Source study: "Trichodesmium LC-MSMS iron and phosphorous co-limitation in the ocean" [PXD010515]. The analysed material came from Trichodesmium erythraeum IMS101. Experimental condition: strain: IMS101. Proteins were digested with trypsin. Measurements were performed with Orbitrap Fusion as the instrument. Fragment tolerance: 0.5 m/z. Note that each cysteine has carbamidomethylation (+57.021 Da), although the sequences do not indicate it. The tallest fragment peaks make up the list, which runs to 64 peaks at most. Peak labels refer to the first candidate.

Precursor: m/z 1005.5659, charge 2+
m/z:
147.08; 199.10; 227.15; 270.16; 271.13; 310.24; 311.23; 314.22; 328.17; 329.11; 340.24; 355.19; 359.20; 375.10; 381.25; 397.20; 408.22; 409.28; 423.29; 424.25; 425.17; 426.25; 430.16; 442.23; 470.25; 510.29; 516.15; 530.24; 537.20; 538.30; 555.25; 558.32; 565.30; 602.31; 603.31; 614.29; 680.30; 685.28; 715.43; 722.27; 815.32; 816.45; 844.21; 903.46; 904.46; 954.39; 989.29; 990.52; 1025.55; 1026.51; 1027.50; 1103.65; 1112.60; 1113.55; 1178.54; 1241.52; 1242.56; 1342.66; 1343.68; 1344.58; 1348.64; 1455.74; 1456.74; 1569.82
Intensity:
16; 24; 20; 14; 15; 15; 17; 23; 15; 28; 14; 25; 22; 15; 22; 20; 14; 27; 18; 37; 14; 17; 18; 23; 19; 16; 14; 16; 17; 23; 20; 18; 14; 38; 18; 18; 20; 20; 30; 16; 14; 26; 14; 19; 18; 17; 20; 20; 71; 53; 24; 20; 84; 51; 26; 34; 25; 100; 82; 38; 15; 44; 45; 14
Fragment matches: a2 = 199.10, b2 = 227.15, y2-H2O = 270.16, y2-NH3 = 271.13, b3 = 355.19, y3 = 359.20, b4-H2O = 424.25, y4 = 430.16, b4 = 442.23, y5-NH3 = 470.25, b5-NH3 = 538.30, b5 = 555.25, y6 = 558.32, y10 = 1025.55, y10 13C = 1026.51, y11 = 1112.60, y11 13C = 1113.55, y12 = 1241.52, y12 13C = 1242.56, y13 = 1342.66, y13 13C = 1343.68, y14 = 1455.74, y14 13C = 1456.74
Possible sequences:
- LLQSLITESPQELAGAAIR: 99%
Mods: none
Theoretical neutral mass: 2009.1157 Da
Precursor mass error: +0.8 ppm
Intensity explained: 52%
Backbone bonds with an ion: 11 of 18
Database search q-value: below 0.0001
From protein: protein O-GlcNAc transferase (Tery_2387, Q112G9)
Protein positions: 301-319
Species: Trichodesmium erythraeum
Residues whose order the peaks leave open: P10-L13, A14-G15, A17-R19